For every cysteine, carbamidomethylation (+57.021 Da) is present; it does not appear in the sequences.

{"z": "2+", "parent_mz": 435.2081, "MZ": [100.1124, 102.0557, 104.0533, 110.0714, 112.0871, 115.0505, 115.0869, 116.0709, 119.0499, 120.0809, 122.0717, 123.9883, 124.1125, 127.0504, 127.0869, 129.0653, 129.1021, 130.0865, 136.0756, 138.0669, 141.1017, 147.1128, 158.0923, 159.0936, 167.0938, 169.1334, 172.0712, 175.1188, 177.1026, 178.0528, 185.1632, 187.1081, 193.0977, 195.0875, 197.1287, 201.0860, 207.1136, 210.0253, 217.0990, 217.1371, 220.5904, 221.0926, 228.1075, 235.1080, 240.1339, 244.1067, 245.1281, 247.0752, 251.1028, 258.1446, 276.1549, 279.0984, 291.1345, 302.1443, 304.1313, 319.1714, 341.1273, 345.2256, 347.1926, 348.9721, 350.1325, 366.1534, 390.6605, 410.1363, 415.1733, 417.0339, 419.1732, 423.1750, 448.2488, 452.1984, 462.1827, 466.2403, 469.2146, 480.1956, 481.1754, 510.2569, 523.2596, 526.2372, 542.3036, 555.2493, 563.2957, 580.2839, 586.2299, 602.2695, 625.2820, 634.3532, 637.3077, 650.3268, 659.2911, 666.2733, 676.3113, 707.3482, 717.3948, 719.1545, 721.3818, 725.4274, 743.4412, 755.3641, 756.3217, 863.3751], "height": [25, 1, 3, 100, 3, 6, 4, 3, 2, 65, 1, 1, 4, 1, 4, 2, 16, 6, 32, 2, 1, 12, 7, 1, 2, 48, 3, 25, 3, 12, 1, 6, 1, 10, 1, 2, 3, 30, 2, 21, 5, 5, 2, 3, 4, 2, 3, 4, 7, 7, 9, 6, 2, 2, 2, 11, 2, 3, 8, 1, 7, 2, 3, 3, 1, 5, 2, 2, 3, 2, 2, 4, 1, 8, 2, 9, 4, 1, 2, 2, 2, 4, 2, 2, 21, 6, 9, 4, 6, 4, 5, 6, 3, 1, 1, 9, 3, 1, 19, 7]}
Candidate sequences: {"LMDYAEK": 0.99}
Mods: none
Formula: C38H60N8O13S
Theoretical neutral mass: 868.4001 Da
Precursor mass error: +1.8 ppm
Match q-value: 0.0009
Measured neutral mass: 868.402 Da
Fragment matches:
m/z 136.0756: immonium Y
m/z 217.1371: a2
m/z 625.2820: y5
m/z 756.3217: y6
m/z 129.1021: y1-H2O
m/z 147.1128: y1
m/z 276.1549: y2
m/z 510.2569: y4
m/z 347.1926: y3
m/z 258.1446: y2-H2O
m/z 350.1325: internal-DYA
m/z 130.0865: y1-NH3
m/z 245.1281: b2
m/z 104.0533: immonium M
m/z 410.1363: internal-MDY
m/z 481.1754: internal-MDYA
m/z 102.0557: immonium E

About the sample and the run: Digestion of the proteins employed trypsin. Acquisition was done on Orbitrap Fusion. Where isotope peaks gave a fragment's charge, it was converted to its singly charged m/z.